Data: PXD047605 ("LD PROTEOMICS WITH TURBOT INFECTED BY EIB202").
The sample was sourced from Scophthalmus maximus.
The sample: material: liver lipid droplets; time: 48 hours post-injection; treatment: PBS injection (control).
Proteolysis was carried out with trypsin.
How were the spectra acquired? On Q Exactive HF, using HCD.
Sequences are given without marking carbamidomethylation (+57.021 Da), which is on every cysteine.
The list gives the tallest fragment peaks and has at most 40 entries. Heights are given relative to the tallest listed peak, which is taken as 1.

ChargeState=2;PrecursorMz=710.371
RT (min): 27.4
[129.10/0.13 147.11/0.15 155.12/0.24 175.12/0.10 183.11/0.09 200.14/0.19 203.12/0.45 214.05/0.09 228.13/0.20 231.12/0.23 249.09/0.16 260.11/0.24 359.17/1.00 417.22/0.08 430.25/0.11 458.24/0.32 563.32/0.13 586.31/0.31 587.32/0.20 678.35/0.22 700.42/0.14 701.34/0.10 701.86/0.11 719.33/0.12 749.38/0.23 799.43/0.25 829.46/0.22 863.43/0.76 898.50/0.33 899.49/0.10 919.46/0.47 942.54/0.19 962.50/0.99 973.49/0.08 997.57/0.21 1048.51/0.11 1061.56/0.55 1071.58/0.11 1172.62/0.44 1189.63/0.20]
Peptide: VMQVVNADAM(ox)VVK - 0.99
Mods: oxidation on M10
Elemental formula: C60H106N16O19S2
Bonds covered: 8 of 12
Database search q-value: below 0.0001
Precursor neutral mass: 1418.727 Da
Peak labels: 359.17 -> b3; 962.50 -> y9; 863.43 -> y8; 1061.56 -> y10; 203.12 -> a2; 898.50 -> y9-64; 458.24 -> b4; 586.31 -> y11-18(2+); 799.43 -> y8-64; 260.11 -> internal-MQ; 231.12 -> b2; 749.38 -> y7; 678.35 -> y6; 997.57 -> y10-64; 1189.63 -> y11; 228.13 -> internal-QV; 200.14 -> internal-QV-28; 147.11 -> y1; 129.10 -> y1-18; 563.32 -> y5; 701.86 -> parent-17(2+); 430.25 -> a4